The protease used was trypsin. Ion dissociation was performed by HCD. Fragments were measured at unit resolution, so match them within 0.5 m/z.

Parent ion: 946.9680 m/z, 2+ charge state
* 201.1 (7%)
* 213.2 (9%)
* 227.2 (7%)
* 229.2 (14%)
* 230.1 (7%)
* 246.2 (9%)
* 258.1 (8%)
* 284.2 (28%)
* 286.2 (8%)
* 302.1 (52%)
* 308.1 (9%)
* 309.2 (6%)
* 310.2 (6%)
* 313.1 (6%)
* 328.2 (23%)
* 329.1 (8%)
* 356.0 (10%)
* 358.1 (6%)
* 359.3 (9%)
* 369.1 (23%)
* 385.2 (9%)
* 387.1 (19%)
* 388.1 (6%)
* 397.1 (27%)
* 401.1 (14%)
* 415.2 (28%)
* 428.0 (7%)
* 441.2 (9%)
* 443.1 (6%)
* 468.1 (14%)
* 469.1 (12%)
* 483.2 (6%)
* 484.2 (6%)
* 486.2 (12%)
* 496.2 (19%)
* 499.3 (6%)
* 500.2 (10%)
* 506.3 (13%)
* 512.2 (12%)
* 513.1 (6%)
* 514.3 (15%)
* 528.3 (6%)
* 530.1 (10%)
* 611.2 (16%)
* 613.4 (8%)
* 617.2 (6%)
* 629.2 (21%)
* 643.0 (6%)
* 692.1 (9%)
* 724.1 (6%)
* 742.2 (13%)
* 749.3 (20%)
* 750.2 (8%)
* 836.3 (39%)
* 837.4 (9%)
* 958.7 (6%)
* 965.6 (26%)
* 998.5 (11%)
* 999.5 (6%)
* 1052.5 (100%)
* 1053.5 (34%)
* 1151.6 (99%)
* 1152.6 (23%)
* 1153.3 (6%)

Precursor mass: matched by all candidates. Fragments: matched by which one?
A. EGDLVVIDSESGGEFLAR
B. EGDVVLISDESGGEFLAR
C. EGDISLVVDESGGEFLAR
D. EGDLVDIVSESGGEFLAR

D, peptide EGDLVDIVSESGGEFLAR.

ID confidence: firm, 99%
Peaks accounted for: 246.2 is y2, 359.3 is y3, 506.3 is y4, 692.1 is y6, 749.3 is y7, 836.3 is y8, 965.6 is y9, 483.2 is y9^2, 1052.5 is y10, 1151.6 is y11, 302.1 is b3, 415.2 is b4, 514.3 is b5, 629.2 is b6, 742.2 is b7, 229.2 is y2-17, 617.2 is y5-18, 284.2 is b3-18, 397.1 is b4-18, 496.2 is b5-18, 611.2 is b6-18, 724.1 is b7-18, 387.1 is a4, 486.2 is a5, 750.2 is y7 13C, 837.4 is y8 13C, 1053.5 is y10 13C, 1152.6 is y11 13C